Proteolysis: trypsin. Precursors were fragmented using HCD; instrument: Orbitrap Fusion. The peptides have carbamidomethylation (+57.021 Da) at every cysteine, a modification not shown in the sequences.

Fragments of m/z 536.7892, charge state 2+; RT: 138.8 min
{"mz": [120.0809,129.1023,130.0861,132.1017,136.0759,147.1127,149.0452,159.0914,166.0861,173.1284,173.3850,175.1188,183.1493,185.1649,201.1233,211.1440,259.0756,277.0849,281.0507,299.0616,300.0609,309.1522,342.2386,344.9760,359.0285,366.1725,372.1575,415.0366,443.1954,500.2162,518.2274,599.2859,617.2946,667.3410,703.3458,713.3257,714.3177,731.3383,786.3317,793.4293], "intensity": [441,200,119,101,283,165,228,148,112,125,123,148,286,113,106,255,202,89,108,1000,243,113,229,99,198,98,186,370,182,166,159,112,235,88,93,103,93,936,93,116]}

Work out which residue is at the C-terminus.
Leucine or isoleucine, symbol L/I.

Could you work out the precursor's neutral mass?
It comes to 1071.564 Da, via (m/z − 1.00728) × 2.

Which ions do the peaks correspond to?
- 132.1017: y1
- 342.2386: y3
- 277.0849: b2
- 518.2274: b5
- 617.2946: b6
- 731.3383: b7
- 259.0756: b2-H2O
- 372.1575: b3-H2O
- 443.1954: b4-H2O
- 500.2162: b5-H2O
- 599.2859: b6-H2O
- 667.3410: b7-CH4SO
- 713.3257: b7-H2O
- 714.3177: b7-NH3
- 703.3458: a7

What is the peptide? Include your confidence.
EM(ox)LAGVNPII
Confidence in the match: 99%
Alternative assignments: none

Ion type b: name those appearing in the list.
b2, b5, b6 and b7.